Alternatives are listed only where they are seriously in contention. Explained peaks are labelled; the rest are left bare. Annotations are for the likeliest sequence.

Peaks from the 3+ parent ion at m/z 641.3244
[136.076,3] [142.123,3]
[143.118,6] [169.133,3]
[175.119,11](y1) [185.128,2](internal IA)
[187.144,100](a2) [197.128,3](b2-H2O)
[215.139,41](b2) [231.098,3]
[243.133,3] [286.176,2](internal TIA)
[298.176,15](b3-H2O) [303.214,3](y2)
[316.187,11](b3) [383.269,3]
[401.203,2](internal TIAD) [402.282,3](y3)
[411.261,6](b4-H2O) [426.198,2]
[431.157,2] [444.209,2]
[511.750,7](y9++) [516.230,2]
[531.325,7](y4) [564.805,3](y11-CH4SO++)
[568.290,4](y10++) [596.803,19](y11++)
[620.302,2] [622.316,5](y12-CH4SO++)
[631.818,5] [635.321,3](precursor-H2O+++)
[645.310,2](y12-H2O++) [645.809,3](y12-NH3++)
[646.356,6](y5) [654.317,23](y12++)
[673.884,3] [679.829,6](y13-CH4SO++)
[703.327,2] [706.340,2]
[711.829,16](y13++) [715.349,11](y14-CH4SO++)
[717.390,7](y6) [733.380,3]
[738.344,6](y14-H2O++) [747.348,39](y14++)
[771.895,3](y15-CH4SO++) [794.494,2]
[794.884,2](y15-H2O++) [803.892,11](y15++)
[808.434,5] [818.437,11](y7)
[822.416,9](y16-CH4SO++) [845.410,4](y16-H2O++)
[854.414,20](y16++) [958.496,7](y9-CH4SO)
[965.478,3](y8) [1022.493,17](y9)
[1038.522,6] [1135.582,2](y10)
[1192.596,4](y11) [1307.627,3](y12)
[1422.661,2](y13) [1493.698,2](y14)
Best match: TLTIADN[Deamidated]GIGM[Oxidation]TADEVKR [99%]
Intensity explained: 88% | Bonds covered: 16 of 17 | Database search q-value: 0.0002 | Observed mass: 1920.951 Da | Order not fixed by the main ion series: T1-L2

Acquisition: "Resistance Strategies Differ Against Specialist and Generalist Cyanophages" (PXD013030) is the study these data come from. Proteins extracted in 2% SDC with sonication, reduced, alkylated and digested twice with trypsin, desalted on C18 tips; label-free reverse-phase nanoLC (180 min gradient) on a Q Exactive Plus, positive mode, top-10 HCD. Recorded for this sample: organism: Synechococcus; treatment: cyanophage infection. The proteins underwent trypsin digestion. Tandem mass spectra were obtained by HCD.